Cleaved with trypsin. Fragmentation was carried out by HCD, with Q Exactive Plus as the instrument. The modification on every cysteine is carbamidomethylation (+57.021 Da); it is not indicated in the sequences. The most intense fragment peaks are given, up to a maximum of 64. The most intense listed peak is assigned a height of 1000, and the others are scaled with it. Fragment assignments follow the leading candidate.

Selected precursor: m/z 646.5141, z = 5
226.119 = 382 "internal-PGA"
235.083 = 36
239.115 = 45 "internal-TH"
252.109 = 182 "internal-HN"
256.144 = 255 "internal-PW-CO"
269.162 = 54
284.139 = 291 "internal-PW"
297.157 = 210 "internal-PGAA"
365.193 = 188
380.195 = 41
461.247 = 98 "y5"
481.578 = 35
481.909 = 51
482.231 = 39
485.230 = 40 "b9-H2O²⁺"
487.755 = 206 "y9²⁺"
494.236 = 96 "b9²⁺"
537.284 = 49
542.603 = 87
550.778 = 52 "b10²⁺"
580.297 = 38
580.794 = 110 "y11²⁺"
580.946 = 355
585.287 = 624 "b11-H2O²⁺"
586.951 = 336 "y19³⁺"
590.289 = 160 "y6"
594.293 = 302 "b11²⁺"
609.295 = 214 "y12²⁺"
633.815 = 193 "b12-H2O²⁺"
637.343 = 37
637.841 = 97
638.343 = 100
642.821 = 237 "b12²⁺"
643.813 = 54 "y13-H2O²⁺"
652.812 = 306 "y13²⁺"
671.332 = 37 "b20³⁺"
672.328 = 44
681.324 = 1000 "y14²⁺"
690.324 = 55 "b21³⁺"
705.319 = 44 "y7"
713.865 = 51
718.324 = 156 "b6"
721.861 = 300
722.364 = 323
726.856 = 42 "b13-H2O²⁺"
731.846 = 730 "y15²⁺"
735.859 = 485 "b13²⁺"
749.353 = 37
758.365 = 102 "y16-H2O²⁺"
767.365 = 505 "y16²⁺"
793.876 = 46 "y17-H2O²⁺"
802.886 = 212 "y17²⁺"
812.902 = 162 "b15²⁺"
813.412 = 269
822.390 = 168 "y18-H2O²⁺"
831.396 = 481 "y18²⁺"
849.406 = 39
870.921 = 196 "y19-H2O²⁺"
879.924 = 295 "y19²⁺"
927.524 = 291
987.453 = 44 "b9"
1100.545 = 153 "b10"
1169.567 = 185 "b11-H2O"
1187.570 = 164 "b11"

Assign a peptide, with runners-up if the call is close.
VETHNHPTAISPWPGAATGSGGEIRDEGATGR [99%]